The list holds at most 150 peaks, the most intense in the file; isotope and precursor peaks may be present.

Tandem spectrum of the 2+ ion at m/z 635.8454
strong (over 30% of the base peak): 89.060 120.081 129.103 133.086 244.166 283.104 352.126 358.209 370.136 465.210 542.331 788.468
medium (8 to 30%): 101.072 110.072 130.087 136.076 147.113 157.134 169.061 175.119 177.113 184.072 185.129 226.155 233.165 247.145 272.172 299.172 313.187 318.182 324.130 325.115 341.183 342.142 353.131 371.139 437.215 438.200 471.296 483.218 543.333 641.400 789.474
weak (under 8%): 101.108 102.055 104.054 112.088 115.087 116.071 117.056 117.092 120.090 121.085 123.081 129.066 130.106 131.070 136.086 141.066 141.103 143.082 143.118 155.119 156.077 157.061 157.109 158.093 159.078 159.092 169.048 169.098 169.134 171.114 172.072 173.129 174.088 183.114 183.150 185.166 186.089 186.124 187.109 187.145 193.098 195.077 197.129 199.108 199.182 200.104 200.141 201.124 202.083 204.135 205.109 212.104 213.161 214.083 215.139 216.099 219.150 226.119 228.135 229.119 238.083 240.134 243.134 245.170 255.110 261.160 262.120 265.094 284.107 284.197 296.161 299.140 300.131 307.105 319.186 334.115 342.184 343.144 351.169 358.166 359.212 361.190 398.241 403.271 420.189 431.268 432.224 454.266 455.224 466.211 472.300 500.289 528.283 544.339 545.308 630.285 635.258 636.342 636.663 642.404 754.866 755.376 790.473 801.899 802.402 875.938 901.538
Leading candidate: (-17.03)-QGNSLFVAINPK
Posterior probability: 0.99
PTMs: cyclisation to pyroglutamate on the N-terminus
Calculated monoisotopic mass: 1269.6717 Da
Precursor error: +3.5 ppm
Share of listed intensity explained: 67%
Backbone bonds with an ion: 10 of 11
From protein: Putative periplasmic serine endoprotease DegP-like (htrA, A0A0K2GGK4)
Protein's organism: Nitrospira moscoviensis
Observed mass: 1269.676 Da
Order not shown by the fragments: Q1-G2
Peak assignments: imm(Q) = 101.072, imm(K) = 101.108, imm(F) = 120.081, imm(F) isotope = 121.085, y1-H2O = 129.103, y1-NH3 = 130.087, y1-H2O isotope = 130.106, a2 = 141.066, internal VA-CO = 143.118, y1 = 147.113, internal AI-CO = 157.134, b2 = 169.061, internal VA = 171.114, internal GN = 172.072, internal SL-CO = 173.129, internal NS-CO = 174.088, internal SL-H2O = 183.114, internal NS-H2O = 184.072, internal AI = 185.129, internal IN-CO = 200.141, internal SL = 201.124, internal NS = 202.083, internal NP = 212.104, internal FV-CO = 219.150, y2-H2O = 226.155, internal IN = 228.135, internal LF-CO = 233.165, y2 = 244.166, y2 isotope = 245.170, internal FV = 247.145, a3 = 255.110, internal LF = 261.160, b3-H2O = 265.094, b3 = 283.104, b3 isotope = 284.107, internal VAI = 284.197, internal AIN = 299.172, internal FVA = 318.182, internal FVA isotope = 319.186, y3-NH3 = 341.183, a4 = 342.142, y3-NH3 isotope = 342.184, a4 isotope = 343.144, b4-H2O = 352.126, b4-H2O isotope = 353.131, y3 = 358.209, y3 isotope = 359.212, b4 = 370.136, b4 isotope = 371.139, internal VAIN = 398.241, internal LFVA = 431.268, y4-NH3 = 454.266, a5 = 455.224, b5-H2O = 465.210, b5-H2O isotope = 466.211, y4 = 471.296, y4 isotope = 472.300, b5 = 483.218, y5 = 542.331, y5 isotope = 543.333, y5 2nd isotope = 544.339, b6 = 630.285, y6 = 641.400, y6 isotope = 642.404, y7 = 788.468, y7 isotope = 789.474, y7 2nd isotope = 790.473

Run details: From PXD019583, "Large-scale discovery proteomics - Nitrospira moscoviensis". The biological source of the sample is Nitrospira moscoviensis. The sample: strain: M-1; genome: NZ_CP011801.1; material: cells; medium: NOB mineral salts medium with nitrite; setting: membrane bioreactor, steady state; extract: membrane protein fraction (DDM solubilised). enzyme=trypsin. Spectrometer: Q Exactive.